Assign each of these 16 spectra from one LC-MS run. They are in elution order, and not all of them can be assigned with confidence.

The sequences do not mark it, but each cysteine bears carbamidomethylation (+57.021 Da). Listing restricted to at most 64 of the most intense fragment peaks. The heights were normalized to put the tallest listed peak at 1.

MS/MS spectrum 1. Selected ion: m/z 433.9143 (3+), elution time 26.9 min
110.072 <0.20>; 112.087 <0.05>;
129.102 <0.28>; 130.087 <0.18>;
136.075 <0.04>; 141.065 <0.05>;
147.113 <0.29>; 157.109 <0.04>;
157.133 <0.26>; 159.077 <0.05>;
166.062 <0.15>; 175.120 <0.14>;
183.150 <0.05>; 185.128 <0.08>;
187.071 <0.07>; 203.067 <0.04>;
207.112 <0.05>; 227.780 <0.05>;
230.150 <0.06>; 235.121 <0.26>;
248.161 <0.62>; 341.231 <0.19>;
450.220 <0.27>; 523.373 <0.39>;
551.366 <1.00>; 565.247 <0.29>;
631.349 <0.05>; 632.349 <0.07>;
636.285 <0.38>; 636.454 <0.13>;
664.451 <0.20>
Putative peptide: ALRPLIADSDTK - 99%
Elemental formula: C56H98N16O19
Explained intensity: 81%
Bonds covered: 8 of 11
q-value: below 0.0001
Precursor neutral mass: 1298.721 Da
Ion assignments: [(112.09, "R-NH3 immonium"), (129.10, "y(1)-H2O"), (130.09, "y(1)-NH3"), (147.11, "y(1)"), (157.13, "a(2)"), (159.08, "int. AD-CO"), (185.13, "b(2)"), (187.07, "int. AD"), (203.07, "int. DS"), (230.15, "y(2)-H2O"), (248.16, "y(2)"), (341.23, "b(3)"), (450.22, "y(4)"), (523.37, "a(5)"), (551.37, "b(5)"), (565.25, "y(5)"), (636.29, "y(6)"), (636.45, "a(6)"), (664.45, "b(6)")]

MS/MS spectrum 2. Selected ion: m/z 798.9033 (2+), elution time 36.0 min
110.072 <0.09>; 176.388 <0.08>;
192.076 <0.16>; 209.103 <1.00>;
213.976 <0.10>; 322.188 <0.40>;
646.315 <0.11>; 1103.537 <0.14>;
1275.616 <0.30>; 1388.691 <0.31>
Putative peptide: AHLTATGALDAAAEER - 90%
Elemental formula: C66H109N21O25
Explained intensity: 87%
Bonds covered: 4 of 15
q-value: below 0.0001
Precursor neutral mass: 1595.792 Da
Ion assignments: [(110.07, "H immonium"), (209.10, "b(2)"), (322.19, "b(3)"), (646.32, "y(6)"), (1103.54, "y(11)"), (1275.62, "y(13)"), (1388.69, "y(14)")]

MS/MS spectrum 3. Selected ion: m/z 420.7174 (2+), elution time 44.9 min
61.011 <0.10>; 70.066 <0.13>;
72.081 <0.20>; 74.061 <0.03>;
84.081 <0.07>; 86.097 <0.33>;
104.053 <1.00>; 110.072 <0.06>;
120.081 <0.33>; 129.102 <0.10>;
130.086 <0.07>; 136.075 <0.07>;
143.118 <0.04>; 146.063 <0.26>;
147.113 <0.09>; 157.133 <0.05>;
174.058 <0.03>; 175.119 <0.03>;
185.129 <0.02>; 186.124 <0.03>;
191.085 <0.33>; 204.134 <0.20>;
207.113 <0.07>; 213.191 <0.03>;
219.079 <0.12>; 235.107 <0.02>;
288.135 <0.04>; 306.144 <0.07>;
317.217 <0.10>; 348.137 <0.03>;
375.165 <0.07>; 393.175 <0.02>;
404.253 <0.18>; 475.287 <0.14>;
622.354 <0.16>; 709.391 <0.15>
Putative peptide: MSFASLGK - 99%
Elemental formula: C37H61N9O11S
Explained intensity: 77%
Bonds covered: 7 of 7
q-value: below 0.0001
Precursor neutral mass: 839.420 Da
Ion assignments: [(84.08, "K-NH3 immonium"), (86.10, "L/I immonium"), (104.05, "M immonium"), (120.08, "F immonium"), (129.10, "y(1)-H2O"), (130.09, "y(1)-NH3"), (147.11, "y(1)"), (186.12, "y(2)-H2O"), (191.09, "a(2)"), (204.13, "y(2)"), (207.11, "int. SF-CO"), (219.08, "b(2)"), (235.11, "int. SF"), (288.14, "int. SFA-H2O"), (306.14, "int. SFA"), (317.22, "y(3)"), (348.14, "b(3)-H2O"), (393.18, "int. SFAS"), (404.25, "y(4)"), (475.29, "y(5)"), (622.35, "y(6)"), (709.39, "y(7)")]

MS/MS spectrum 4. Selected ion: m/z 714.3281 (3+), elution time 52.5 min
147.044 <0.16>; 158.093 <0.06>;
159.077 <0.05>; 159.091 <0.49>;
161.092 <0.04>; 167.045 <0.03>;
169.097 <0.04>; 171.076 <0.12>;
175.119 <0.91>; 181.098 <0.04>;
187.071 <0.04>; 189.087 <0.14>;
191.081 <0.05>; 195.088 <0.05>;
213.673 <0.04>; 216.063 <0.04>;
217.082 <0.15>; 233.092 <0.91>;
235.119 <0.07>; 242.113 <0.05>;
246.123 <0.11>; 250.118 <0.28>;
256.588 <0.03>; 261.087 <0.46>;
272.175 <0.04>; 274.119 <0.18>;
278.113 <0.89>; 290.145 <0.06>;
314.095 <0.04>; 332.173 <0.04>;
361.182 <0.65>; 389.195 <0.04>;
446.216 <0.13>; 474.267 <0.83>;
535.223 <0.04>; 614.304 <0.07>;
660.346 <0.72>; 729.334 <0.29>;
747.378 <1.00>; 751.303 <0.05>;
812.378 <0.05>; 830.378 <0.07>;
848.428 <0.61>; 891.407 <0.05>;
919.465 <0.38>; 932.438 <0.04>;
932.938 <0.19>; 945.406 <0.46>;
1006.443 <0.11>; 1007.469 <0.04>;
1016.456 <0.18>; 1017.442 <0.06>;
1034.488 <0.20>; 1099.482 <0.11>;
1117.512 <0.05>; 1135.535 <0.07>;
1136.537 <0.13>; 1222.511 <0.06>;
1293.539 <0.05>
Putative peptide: YNPPHGGPADTDATSWIADR - 99%
Elemental formula: C93H133N27O32
Explained intensity: 77%
Bonds covered: 12 of 19
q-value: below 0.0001
Precursor neutral mass: 2139.962 Da
Ion assignments: [(158.09, "y(1)-NH3"), (159.08, "int. AD-CO"), (159.09, "W immonium"), (161.09, "int. TS-CO"), (169.10, "int. PA"), (171.08, "int. TS-H2O"), (175.12, "y(1)"), (181.10, "y(3)²⁺"), (187.07, "int. AD"), (189.09, "int. TS"), (195.09, "int. HG"), (217.08, "int. DT"), (235.12, "int. PH"), (246.12, "int. SW-CO"), (250.12, "a(2)"), (261.09, "b(2)-NH3"), (274.12, "int. SW"), (278.11, "b(2)"), (290.15, "y(2)"), (332.17, "int. PPH"), (361.18, "y(3)"), (389.20, "int. PPHG"), (446.22, "b(9)²⁺"), (474.27, "y(4)"), (660.35, "y(5)"), (729.33, "y(14)-H2O²⁺"), (747.38, "y(6)"), (848.43, "y(7)"), (891.41, "b(9)"), (919.47, "y(8)"), (932.44, "y(18)²⁺"), (1006.44, "b(10)"), (1034.49, "y(9)"), (1117.51, "y(10)-H2O"), (1135.54, "y(10)"), (1222.51, "b(12)"), (1293.54, "b(13)")]

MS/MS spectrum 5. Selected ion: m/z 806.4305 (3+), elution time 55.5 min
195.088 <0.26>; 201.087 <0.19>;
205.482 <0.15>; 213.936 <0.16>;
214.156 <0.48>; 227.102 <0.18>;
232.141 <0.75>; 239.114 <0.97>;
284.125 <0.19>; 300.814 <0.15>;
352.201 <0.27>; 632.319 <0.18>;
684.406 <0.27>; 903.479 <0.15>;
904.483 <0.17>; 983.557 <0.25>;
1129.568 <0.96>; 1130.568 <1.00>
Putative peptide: THLVHDKLELTPEGTIWVDGR via the M+1 peak - 90%
Elemental formula: C108H170N30O33
Explained intensity: 72%
Bonds covered: 6 of 20
Precursor neutral mass: 2416.270 Da (M+1 peak)
Ion assignments: [(227.10, "int. PE"), (232.14, "y(2)"), (239.11, "b(2)"), (284.13, "int. PEG"), (352.20, "b(3)"), (632.32, "y(5)"), (903.48, "y(8)"), (904.48, "y(8) M+1"), (1129.57, "y(10)"), (1130.57, "y(10) M+1")]

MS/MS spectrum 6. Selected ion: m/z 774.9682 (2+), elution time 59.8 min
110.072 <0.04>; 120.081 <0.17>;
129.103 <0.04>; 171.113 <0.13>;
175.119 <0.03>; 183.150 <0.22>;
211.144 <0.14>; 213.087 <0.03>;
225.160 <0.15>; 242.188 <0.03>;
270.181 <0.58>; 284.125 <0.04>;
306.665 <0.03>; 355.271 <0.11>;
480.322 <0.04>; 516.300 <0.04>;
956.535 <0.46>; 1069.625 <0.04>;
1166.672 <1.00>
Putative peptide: LGVIPIPTNKPMIR - 99%
Elemental formula: C71H125N19O17S
Explained intensity: 81%
Bonds covered: 7 of 13
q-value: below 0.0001
Precursor neutral mass: 1547.922 Da
Ion assignments: [(171.11, "b(2)"), (175.12, "y(1)"), (183.15, "int. IP-CO"), (211.14, "int. IP"), (242.19, "a(3)"), (270.18, "b(3)"), (480.32, "b(5)"), (516.30, "y(4)"), (956.54, "y(8)"), (1069.63, "y(9)"), (1166.67, "y(10)")]

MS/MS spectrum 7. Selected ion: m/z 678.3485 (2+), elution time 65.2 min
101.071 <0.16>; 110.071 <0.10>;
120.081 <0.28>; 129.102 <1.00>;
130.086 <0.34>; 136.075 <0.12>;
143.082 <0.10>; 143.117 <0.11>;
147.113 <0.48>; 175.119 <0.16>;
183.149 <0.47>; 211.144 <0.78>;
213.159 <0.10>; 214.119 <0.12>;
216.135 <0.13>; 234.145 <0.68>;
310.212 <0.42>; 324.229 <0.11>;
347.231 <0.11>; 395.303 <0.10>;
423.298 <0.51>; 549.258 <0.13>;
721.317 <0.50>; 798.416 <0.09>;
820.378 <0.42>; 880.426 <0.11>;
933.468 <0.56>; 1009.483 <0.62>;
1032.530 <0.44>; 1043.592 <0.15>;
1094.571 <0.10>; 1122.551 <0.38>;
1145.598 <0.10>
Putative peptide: NSLDRFFEISK - 90%
Elemental formula: C61H94N16O19
Explained intensity: 42%
Bonds covered: 4 of 10
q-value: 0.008
Precursor neutral mass: 1354.682 Da
Ion assignments: [(120.08, "F immonium"), (129.10, "y(1)-H2O"), (130.09, "y(1)-NH3"), (147.11, "y(1)"), (216.14, "y(2)-H2O"), (234.15, "y(2)"), (347.23, "y(3)"), (880.43, "b(7)"), (1009.48, "b(8)"), (1122.55, "b(9)")]

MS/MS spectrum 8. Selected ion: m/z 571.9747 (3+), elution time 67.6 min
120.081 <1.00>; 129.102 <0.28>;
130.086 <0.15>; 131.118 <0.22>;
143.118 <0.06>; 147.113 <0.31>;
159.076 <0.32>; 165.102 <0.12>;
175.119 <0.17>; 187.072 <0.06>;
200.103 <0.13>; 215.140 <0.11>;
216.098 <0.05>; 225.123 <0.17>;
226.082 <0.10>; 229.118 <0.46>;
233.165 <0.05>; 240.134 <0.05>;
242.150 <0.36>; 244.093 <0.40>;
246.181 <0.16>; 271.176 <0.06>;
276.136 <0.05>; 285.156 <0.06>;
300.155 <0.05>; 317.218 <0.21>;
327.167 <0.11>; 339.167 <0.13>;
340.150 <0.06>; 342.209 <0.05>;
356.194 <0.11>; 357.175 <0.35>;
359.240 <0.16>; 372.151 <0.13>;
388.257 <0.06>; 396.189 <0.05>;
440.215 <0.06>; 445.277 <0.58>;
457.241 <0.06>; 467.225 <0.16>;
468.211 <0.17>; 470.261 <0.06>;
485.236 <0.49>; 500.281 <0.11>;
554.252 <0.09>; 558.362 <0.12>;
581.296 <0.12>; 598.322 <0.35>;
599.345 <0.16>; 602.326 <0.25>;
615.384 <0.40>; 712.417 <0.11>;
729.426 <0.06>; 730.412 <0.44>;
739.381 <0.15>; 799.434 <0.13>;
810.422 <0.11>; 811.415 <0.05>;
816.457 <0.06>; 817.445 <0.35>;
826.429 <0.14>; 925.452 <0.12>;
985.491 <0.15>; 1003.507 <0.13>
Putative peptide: LQNEILDASNGLGAAVK via the M+1 peak - 90%
Elemental formula: C73H125N21O26
Explained intensity: 61%
Bonds covered: 14 of 16
Precursor neutral mass: 1712.902 Da (M+1 peak)
Ion assignments: [(129.10, "y(1)-H2O"), (130.09, "y(1)-NH3"), (147.11, "y(1)"), (159.08, "int. AS"), (187.07, "int. DA"), (200.10, "int. GAA"), (216.10, "int. NE-CO"), (225.12, "b(2)-NH3"), (226.08, "int. NE-H2O"), (229.12, "int. LD"), (242.15, "b(2)"), (244.09, "int. NE"), (246.18, "y(2)"), (285.16, "int. NGL"), (300.16, "int. LDA"), (317.22, "y(3)"), (339.17, "b(3)-NH3"), (356.19, "b(3)"), (357.18, "int. NEI"), (372.15, "int. QNE"), (388.26, "y(4)"), (445.28, "y(5)"), (457.24, "a(4)"), (467.23, "b(4)-H2O"), (468.21, "b(4)-NH3"), (470.26, "int. NEIL"), (485.24, "b(4)"), (558.36, "y(6)"), (581.30, "b(5)-NH3"), (598.32, "b(5)"), (615.38, "y(7)"), (729.43, "y(8)"), (799.43, "y(9)-NH3"), (816.46, "y(9)"), (826.43, "b(7)"), (985.49, "y(11)-NH3")]

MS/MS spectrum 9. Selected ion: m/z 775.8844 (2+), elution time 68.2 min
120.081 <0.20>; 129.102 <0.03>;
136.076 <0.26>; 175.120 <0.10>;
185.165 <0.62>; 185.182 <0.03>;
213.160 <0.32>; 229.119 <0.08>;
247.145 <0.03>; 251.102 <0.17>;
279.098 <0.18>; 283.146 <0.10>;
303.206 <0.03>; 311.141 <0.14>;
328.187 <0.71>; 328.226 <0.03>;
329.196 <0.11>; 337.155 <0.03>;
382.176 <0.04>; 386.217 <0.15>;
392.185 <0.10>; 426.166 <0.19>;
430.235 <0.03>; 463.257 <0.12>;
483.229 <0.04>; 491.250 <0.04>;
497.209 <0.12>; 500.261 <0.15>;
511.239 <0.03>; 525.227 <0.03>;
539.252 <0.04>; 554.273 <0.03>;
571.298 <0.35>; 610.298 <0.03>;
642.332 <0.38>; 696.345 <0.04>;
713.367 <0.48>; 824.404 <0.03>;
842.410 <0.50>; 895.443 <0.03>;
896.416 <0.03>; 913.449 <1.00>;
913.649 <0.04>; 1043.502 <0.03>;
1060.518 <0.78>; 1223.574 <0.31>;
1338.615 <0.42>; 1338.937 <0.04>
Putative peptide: VLDYFAEAAANGPGR - 99%
Elemental formula: C69H103N19O22
Explained intensity: 93%
Bonds covered: 12 of 14
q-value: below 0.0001
Precursor neutral mass: 1549.754 Da
Ion assignments: [(120.08, "F immonium"), (136.08, "Y immonium"), (175.12, "y(1)"), (185.17, "a(2)"), (213.16, "b(2)"), (229.12, "int. LD"), (251.10, "int. DY-CO"), (279.10, "int. DY"), (283.15, "int. YF-CO"), (311.14, "int. YF"), (328.19, "b(3)"), (329.20, "y(3)"), (382.18, "int. YFA"), (386.22, "y(4)"), (426.17, "int. DYF"), (463.26, "a(4)"), (483.23, "y(5)-NH3"), (491.25, "b(4)"), (500.26, "y(5)"), (539.25, "int. LDYF"), (554.27, "y(6)-NH3"), (571.30, "y(6)"), (642.33, "y(7)"), (696.35, "y(8)-NH3"), (713.37, "y(8)"), (824.40, "y(9)-H2O"), (842.41, "y(9)"), (895.44, "y(10)-H2O"), (896.42, "y(10)-NH3"), (913.45, "y(10)"), (1043.50, "y(11)-NH3"), (1060.52, "y(11)"), (1223.57, "y(12)"), (1338.62, "y(13)")]

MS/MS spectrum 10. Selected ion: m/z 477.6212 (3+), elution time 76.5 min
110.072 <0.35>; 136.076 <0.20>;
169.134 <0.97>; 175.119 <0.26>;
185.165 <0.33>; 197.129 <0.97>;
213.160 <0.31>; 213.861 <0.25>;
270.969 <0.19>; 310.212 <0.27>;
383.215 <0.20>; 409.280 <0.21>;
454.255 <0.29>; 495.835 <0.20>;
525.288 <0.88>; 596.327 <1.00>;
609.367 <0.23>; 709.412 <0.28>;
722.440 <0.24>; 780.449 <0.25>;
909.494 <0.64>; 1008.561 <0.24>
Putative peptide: IPVIVEALAAAHAR - 99%
Elemental formula: C65H111N19O17
Explained intensity: 88%
Bonds covered: 10 of 13
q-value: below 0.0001
Precursor neutral mass: 1429.842 Da
Ion assignments: [(110.07, "H immonium"), (169.13, "int. PV-CO"), (175.12, "y(1)"), (185.17, "int. VI-CO"), (197.13, "int. PV"), (213.16, "int. VI"), (310.21, "b(3)"), (383.22, "y(3)"), (409.28, "int. PVIV"), (454.26, "y(4)"), (525.29, "y(5)"), (596.33, "y(6)"), (709.41, "y(7)"), (722.44, "b(7)"), (780.45, "y(8)"), (909.49, "y(9)"), (1008.56, "y(10)")]

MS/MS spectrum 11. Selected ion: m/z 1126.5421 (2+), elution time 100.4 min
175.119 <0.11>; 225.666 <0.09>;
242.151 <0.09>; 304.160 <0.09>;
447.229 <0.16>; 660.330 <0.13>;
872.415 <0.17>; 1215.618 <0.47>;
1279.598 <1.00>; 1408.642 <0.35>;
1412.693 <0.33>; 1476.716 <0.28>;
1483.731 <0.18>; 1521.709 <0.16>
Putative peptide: GMVTTLQLEPFYPDLQDER - 90%
Elemental formula: C100H154N24O33S
Explained intensity: 58%
Bonds covered: 7 of 18
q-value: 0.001
Precursor neutral mass: 2251.070 Da
Ion assignments: [(175.12, "y(1)"), (242.15, "int. LQ"), (304.16, "y(2)"), (660.33, "y(5)"), (872.42, "y(7)"), (1279.60, "y(10)"), (1408.64, "y(11)"), (1521.71, "y(12)")]

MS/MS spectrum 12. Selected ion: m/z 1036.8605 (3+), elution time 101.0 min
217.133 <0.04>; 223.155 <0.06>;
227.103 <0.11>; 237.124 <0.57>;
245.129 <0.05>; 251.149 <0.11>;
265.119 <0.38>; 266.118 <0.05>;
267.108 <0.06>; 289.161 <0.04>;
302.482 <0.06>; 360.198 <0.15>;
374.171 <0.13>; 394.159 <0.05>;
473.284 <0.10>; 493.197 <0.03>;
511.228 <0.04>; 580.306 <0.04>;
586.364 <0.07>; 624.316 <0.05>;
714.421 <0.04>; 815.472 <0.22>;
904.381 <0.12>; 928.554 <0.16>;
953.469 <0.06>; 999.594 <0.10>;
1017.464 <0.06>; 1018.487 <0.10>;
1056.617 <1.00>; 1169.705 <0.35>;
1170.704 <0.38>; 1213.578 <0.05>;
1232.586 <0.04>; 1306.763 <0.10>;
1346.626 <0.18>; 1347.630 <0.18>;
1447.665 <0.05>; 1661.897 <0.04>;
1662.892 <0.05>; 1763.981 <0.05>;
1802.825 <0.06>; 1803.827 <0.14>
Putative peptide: TYEPFEHLTIDTPEEHLGAITQLLANR - 99%
Elemental formula: C139H214N36O45
Explained intensity: 90%
Bonds covered: 17 of 26
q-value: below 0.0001
Precursor neutral mass: 3107.560 Da
Ion assignments: [(217.13, "int. PF-CO"), (223.16, "int. HL-CO"), (227.10, "int. EP"), (237.12, "a(2)"), (245.13, "int. PF"), (251.15, "int. HL"), (265.12, "b(2)"), (267.11, "int. EH"), (289.16, "y(2)"), (360.20, "y(3)"), (374.17, "int. EPF"), (394.16, "b(3)"), (473.28, "y(4)"), (511.23, "int. PFEH"), (586.36, "y(5)"), (624.32, "int. PFEHL"), (714.42, "y(6)"), (815.47, "y(7)"), (904.38, "b(7)"), (928.55, "y(8)"), (999.59, "y(9)"), (1017.46, "b(8)"), (1056.62, "y(10)"), (1169.71, "y(11)"), (1170.70, "y(11) M+1"), (1213.58, "b(10)-H2O"), (1306.76, "y(12)"), (1346.63, "b(11)"), (1347.63, "b(11) M+1"), (1447.67, "b(12)"), (1661.90, "y(15)"), (1662.89, "y(15) M+1"), (1802.83, "b(15)")]

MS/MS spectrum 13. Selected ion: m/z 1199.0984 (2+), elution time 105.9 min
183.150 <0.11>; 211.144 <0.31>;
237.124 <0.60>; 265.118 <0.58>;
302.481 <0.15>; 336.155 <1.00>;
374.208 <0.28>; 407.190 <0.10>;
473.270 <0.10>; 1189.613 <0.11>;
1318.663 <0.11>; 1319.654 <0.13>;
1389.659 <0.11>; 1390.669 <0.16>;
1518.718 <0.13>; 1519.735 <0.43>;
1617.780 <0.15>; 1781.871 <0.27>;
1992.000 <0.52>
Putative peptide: TYAAPLYVEAEFMNHLTGEIK - 90%
Elemental formula: C110H165N25O33S
Explained intensity: 70%
Bonds covered: 8 of 20
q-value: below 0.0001
Precursor neutral mass: 2396.182 Da
Ion assignments: [(183.15, "int. PL-CO"), (211.14, "int. PL"), (237.12, "a(2)"), (265.12, "b(2)"), (336.16, "b(3)"), (374.21, "int. PLY"), (407.19, "b(4)"), (1189.61, "y(10)"), (1318.66, "y(11)"), (1389.66, "y(12)"), (1390.67, "y(12) M+1"), (1518.72, "y(13)"), (1617.78, "y(14)")]

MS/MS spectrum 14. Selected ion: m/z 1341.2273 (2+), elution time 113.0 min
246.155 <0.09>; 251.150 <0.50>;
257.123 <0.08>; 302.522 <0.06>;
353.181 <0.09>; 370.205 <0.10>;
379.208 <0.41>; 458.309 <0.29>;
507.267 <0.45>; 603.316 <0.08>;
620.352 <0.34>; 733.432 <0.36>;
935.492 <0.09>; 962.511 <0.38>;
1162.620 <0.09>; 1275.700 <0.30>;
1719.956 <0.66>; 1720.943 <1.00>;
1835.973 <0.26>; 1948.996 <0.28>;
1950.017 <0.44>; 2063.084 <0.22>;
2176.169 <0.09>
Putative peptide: LHQQLINDPFTVLNLAGAYDVIAR - 90%
Elemental formula: C122H193N33O35
Explained intensity: 68%
Bonds covered: 11 of 23
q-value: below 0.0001
Precursor neutral mass: 2680.440 Da
Ion assignments: [(246.16, "y(2)"), (251.15, "b(2)"), (257.12, "int. QQ"), (370.21, "int. QQL"), (379.21, "b(3)"), (458.31, "y(4)"), (507.27, "b(4)"), (603.32, "b(5)-NH3"), (620.35, "b(5)"), (733.43, "b(6)"), (935.49, "y(9)"), (962.51, "b(8)"), (1162.62, "y(11)"), (1275.70, "y(12)"), (1719.96, "y(16)"), (1949.00, "y(18)")]

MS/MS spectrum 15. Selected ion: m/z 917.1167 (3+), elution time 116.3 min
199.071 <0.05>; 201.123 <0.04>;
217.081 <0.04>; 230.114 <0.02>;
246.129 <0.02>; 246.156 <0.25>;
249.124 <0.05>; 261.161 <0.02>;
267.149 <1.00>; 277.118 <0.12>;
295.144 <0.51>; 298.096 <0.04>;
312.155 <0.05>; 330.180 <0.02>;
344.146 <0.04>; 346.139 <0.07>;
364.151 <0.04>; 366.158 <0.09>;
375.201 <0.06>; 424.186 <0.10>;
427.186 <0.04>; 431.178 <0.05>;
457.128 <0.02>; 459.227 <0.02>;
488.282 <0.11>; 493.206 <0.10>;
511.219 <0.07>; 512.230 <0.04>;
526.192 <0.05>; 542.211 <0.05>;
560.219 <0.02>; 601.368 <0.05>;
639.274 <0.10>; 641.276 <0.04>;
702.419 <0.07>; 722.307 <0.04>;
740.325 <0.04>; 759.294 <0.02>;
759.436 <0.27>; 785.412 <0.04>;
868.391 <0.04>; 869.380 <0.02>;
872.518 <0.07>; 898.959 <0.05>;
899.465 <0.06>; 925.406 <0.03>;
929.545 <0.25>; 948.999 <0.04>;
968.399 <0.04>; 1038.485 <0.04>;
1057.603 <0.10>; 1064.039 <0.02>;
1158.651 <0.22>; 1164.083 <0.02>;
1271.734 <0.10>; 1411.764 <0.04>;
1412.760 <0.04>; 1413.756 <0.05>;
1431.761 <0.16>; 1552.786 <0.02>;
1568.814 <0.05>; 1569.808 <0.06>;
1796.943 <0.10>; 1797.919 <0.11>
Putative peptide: FFESIDDVPMHCITQGLGTILEAR - 99%
Elemental formula: C121H189N31O38S2
Explained intensity: 85%
Bonds covered: 17 of 23
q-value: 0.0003
Precursor neutral mass: 2748.328 Da
Ion assignments: [(199.07, "int. ES-H2O"), (201.12, "int. SI"), (217.08, "int. ES"), (230.11, "int. TQ"), (246.16, "y(2)"), (249.12, "int. FE-CO"), (267.15, "a(2)"), (277.12, "int. FE"), (295.14, "b(2)"), (298.10, "int. HC"), (312.16, "int. DVP"), (344.15, "int. IDD"), (346.14, "int. FES-H2O"), (364.15, "int. FES"), (366.16, "int. PMH"), (375.20, "y(3)"), (424.19, "b(3)"), (427.19, "int. DDVP"), (431.18, "int. SIDD"), (488.28, "y(4)"), (493.21, "b(4)-H2O"), (511.22, "b(4)"), (512.23, "int. HCIT"), (526.19, "int. PMHC"), (601.37, "y(5)"), (639.27, "int. PMHCI"), (702.42, "y(6)"), (740.33, "int. PMHCIT"), (759.44, "y(7)"), (872.52, "y(8)"), (898.96, "y(16)²⁺"), (899.47, "y(16)²⁺ M+1"), (929.55, "y(9)"), (1057.60, "y(10)"), (1158.65, "y(11)"), (1271.73, "y(12)"), (1413.76, "y(13)-H2O"), (1431.76, "y(13)"), (1568.81, "y(14)"), (1569.81, "y(14) M+1")]

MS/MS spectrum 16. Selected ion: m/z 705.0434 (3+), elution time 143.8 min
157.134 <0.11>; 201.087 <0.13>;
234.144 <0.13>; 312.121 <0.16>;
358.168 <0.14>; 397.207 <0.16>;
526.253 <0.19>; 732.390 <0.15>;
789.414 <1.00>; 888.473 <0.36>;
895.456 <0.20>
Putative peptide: QAEITQQIAEIVGGADALASK - 60%; another sequence or form - 40%
Precursor neutral mass: 2112.108 Da
Ion assignments: [(201.09, "int. AE"), (234.14, "y(2)"), (312.12, "b(3)-NH3"), (526.25, "b(5)-NH3"), (732.39, "y(8)"), (789.41, "y(9)"), (888.47, "y(10)"), (895.46, "b(8)-NH3")]

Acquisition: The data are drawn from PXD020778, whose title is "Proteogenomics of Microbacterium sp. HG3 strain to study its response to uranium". This sample is of Microbacterium sp. origin. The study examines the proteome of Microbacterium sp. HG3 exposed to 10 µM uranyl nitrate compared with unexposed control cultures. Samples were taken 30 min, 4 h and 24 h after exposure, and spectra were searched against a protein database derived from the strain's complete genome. Sample details: strain: HG3. Cleaved with trypsin. The mass spectrometer was Q Exactive HF.